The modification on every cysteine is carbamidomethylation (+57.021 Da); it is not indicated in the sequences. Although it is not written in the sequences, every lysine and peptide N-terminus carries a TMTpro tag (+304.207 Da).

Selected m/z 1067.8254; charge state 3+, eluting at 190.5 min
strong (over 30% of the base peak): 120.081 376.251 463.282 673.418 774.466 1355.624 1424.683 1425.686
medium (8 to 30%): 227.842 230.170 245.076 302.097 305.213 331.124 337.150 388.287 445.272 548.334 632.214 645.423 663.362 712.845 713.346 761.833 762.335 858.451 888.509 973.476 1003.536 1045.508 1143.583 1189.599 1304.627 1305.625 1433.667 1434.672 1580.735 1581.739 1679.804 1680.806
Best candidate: ASPITNDGEDEFVPS[+79.9663]DGLDKDEY
Chance of being right: 99%
Modified residues: phosphorylation on S15
Elemental formula: C123[13C]14H208N27[15N]4O54P
Calculated monoisotopic mass: 3200.4572 Da
Error: -0.9 ppm
Backbone bonds with an ion: 14 of 22
Precursor neutral mass: 3200.454 Da
Specificity: one end was not made by the enzyme
Ions assigned: 120.08 is imm(F), 245.08 is int. ED, 302.10 is int. DGE, 305.21 is whole tag, 331.12 is int. TND, 376.25 is b1, 445.27 is b2-H2O, 463.28 is b2, 548.33 is int. DK, 645.42 is a4, 663.36 is int. DKD, 673.42 is b4, 712.85 is y10-H3PO4^2+, 713.35 is y10-H3PO4^2+ isotope, 761.83 is y10^2+, 762.34 is y10^2+ isotope, 774.47 is b5, 858.45 is y4, 888.51 is b6, 973.48 is y5, 1003.54 is b7, 1143.58 is y7, 1189.60 is b9, 1304.63 is b10, 1305.63 is b10 isotope, 1424.68 is y10-H3PO4, 1425.69 is y10-H3PO4 isotope, 1433.67 is b11, 1434.67 is b11 isotope, 1580.74 is b12, 1581.74 is b12 isotope, 1679.80 is b13, 1680.81 is b13 isotope

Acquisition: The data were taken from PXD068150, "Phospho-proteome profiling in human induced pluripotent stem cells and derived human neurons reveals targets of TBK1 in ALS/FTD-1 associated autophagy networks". The analysed material came from Homo sapiens. Experimental condition: method: TMTpro 18-plex, Orbitrap HCD MS2. Protease: trypsin. Frag. method: HCD.